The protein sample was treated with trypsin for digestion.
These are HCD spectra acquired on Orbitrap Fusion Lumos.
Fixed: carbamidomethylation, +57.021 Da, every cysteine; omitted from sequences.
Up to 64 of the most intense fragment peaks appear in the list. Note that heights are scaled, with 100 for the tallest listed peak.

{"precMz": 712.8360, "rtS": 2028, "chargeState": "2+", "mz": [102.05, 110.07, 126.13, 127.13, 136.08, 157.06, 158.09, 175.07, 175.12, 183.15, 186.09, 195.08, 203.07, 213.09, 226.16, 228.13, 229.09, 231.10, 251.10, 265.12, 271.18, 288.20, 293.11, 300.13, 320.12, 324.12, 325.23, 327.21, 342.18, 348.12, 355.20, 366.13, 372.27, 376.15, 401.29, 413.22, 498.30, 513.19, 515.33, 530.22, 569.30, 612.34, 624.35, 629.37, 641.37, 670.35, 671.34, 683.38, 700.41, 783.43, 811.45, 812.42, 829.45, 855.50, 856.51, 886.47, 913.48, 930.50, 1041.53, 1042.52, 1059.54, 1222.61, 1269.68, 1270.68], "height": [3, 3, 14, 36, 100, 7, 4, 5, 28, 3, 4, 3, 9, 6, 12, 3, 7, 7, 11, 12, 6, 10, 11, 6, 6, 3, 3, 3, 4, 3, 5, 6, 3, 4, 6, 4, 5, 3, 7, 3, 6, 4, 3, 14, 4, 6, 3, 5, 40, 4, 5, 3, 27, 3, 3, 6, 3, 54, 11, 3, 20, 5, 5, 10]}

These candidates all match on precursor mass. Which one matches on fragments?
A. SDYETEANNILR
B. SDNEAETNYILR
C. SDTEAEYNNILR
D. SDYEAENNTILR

A = SDYETEANNILR.

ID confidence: 0.99
Labelled peaks: 102.05 [Imm-E] | 136.08 [Imm-Y] | 158.09 [y1-NH3+] | 175.07 [a2+] | 175.12 [y1+] | 186.09 [int. AN] | 203.07 [b2+] | 213.09 [int. ET-H2O] | 228.13 [int. NI] | 229.09 [int. NN] | 231.10 [int. ET] | 265.12 [int. YE-CO] | 271.18 [y2-NH3+] | 288.20 [y2+] | 293.11 [int. YE] | 300.13 [int. ANN] | 342.18 [int. NNI] | 348.12 [b3-H2O+] | 366.13 [b3+] | 401.29 [y3+] | 413.22 [int. ANNI] | 498.30 [y4-NH3+] | 515.33 [y4+] | 612.34 [y5-NH3+] | 629.37 [y5+] | 683.38 [y6-NH3+] | 700.41 [y6+] | 811.45 [y7-H2O+] | 812.42 [y7-NH3+] | 829.45 [y7+] | 913.48 [y8-NH3+] | 930.50 [y8+] | 1041.53 [y9-H2O+] | 1042.52 [y9-NH3+] | 1059.54 [y9+] | 1222.61 [y10+]